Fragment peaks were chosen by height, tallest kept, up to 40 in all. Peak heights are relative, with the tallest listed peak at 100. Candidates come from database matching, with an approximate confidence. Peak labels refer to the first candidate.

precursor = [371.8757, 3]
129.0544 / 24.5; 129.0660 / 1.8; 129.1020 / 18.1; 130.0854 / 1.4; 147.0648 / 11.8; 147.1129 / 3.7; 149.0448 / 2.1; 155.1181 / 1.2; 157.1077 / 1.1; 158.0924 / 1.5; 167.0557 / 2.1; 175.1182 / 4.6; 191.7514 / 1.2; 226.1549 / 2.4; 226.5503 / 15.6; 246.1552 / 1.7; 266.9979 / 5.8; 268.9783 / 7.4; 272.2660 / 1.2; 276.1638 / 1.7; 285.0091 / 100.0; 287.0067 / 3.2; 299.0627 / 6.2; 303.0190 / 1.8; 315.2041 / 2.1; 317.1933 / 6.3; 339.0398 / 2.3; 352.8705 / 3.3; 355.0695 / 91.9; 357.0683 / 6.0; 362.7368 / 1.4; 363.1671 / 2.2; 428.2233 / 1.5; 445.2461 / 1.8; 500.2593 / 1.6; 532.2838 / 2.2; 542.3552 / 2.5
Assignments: 175.1182 is y1 +R; 246.1552 is y2 +A; 317.1933 is y3 +A; 445.2461 is y4 +Q; 532.2838 is y5 +S; 129.1020 is b2 2+ +KK; 157.1077 is y1-H2O; 158.0924 is y1-NH3; 428.2233 is y4-NH3
Potential peptides:
1) KKNPNSQAAR	strong, 90%
Chemical formula: C45H80N18O15 | Monoisotopic mass: 1112.6051 Da | Precursor mass error: +0.2 ppm | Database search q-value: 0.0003

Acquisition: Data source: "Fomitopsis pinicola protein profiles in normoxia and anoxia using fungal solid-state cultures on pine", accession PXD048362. Derived from Fomitopsis pinicola. enzyme=trypsin. The peptides were measured on Orbitrap Exploris 480.